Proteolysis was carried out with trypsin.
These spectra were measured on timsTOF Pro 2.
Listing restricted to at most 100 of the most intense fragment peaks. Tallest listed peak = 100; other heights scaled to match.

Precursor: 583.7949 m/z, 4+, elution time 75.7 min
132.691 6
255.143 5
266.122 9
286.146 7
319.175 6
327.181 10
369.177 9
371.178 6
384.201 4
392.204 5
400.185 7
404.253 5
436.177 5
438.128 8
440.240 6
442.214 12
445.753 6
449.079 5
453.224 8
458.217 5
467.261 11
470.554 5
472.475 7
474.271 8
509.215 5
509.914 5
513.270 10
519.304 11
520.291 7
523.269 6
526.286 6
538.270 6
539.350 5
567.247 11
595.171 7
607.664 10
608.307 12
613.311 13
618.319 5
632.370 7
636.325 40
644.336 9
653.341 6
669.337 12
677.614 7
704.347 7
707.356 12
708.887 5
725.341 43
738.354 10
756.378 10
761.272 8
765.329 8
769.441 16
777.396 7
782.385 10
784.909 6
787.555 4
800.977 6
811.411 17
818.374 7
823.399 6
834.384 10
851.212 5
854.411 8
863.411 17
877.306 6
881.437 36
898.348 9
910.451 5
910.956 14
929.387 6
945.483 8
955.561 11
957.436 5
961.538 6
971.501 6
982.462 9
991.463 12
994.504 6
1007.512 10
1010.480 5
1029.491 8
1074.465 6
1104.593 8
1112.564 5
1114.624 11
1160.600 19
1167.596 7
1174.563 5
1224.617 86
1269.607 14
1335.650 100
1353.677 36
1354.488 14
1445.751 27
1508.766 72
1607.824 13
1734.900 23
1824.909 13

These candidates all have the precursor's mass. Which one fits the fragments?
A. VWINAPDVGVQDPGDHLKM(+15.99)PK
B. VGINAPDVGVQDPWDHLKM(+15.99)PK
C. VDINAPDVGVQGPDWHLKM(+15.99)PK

C, that is, VDINAPDVGVQGPDWHLKM(+15.99)PK. b and y ion matches: 5 for A, 5 for B and 13 for C.

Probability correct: 99%
Fragment matches: y4 = 519.304; y5 = 632.370; y6 = 769.441; y7+++ = 319.175; y9 = 1167.596; y10 = 1224.617; y13 = 1508.766; y14 = 1607.824; y16++ = 910.451; b5 = 513.270; b7 = 725.341; b9 = 881.437; b18++ = 971.501; y11-NH3 = 1335.650; y18-NH3++ = 994.504; b9-H2O = 863.411; int. PDVG = 369.177